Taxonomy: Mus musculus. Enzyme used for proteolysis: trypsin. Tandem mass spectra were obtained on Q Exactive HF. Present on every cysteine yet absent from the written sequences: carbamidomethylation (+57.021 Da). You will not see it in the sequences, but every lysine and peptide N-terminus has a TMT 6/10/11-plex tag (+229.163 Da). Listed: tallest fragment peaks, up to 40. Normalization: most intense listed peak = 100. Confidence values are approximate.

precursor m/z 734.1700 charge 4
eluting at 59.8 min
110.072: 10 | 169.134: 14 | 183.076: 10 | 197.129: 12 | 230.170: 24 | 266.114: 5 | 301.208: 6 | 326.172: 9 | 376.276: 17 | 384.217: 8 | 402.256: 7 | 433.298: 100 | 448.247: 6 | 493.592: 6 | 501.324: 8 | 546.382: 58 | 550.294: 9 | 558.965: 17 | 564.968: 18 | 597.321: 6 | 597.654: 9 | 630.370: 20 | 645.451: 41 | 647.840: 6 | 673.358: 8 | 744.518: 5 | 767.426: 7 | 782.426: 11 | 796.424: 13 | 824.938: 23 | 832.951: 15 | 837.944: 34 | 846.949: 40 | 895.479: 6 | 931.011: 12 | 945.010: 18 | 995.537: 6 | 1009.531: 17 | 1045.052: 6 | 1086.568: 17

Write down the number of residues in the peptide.
23 residues long.

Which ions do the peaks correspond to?
376.276 y1+, 433.298 y2+, 546.382 y3+, 645.451 y4+, 744.518 y5+, 301.208 b1+, 402.256 b2+, 501.324 b3+, 630.370 b4+, 767.426 b5+, 384.217 b5++, 895.479 b6+, 448.247 b6++, 647.840 b9++, 493.592 b11+++, 796.424 b12++, 846.949 b13++, 564.968 b13+++, 597.321 b14+++, 945.010 b15++, 1009.531 b16++, 673.358 b16+++, 1045.052 b17++, 837.944 b13-H2O++, 1086.568 b18-H2O++, 169.134 internal PV-CO, 197.129 internal PV, 326.172 internal PVE, 110.072 immonium H, 230.170 whole tag, 597.654 b14+++ iso1

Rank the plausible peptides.
ATVEHQENRPSLTPVEATVVLGK
Assignment confidence: 0.99
Also possible: none close

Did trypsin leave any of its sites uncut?
No.

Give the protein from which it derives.
[Pyruvate dehydrogenase (acetyl-transferring)] kinase isozyme 4, mitochondrial (Pdk4, O70571), residues 262 to 284.

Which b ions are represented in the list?
b1, b2, b3, b4, b5, b6, b9, b11, b12, b13, b14, b15, b16 and b17.